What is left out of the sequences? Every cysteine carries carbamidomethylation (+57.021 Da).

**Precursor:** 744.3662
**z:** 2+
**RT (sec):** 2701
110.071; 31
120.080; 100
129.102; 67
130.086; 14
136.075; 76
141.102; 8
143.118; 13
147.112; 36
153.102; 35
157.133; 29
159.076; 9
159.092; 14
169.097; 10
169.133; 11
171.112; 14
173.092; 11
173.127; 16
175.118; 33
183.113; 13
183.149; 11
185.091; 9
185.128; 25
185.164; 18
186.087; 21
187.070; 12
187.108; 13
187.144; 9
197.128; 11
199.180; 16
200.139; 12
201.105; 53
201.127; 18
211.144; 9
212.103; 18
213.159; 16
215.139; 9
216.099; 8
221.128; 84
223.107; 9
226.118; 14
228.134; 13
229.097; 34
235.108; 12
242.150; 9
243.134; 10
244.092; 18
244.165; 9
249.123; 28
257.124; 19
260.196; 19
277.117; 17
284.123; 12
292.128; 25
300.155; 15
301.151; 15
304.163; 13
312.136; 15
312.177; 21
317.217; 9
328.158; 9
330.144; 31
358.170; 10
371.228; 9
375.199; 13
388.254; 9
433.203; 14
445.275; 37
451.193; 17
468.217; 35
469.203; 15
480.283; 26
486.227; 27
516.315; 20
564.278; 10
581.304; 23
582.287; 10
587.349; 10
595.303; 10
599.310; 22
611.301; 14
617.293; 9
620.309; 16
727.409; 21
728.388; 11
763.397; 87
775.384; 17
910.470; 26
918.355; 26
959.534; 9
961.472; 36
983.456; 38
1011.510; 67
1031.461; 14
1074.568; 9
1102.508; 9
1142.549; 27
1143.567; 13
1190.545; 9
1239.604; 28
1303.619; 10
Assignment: TFPMTFPADYGIK
P(correct): 0.99
Formula: C71H102N14O19S | Precursor error: +0.8 ppm | Explained intensity: 38% | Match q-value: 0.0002 | Measured neutral mass: 1486.718 Da | Residues whose order the peaks leave open: T1-F2, P7-A8
Peaks accounted for: immonium F at 120.080, y1-H2O at 129.102, y1-NH3 at 130.086, immonium Y at 136.075, y1 at 147.112, a2 at 221.128, b2 at 249.123, y2 at 260.196, internal PAD at 284.123, internal PMT-H2O at 312.136, y3 at 317.217, internal PMT at 330.144, y4 at 480.283, y5 at 595.303, y11-H2O^2 at 611.301, internal PADYGI at 617.293, y11^2 at 620.309, y7 at 763.397, y8 at 910.470, y9 at 1011.510, y10 at 1142.549, y11 at 1239.604

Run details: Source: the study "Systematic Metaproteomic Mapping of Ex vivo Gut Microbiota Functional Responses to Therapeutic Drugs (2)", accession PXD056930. Experimental condition: organism: human gut metagenome; material: feces (ex vivo cultured gut microbiota). Peptides were generated by digestion with trypsin. For these measurements the instrument was Orbitrap Exploris 480 and fragmentation was done by HCD.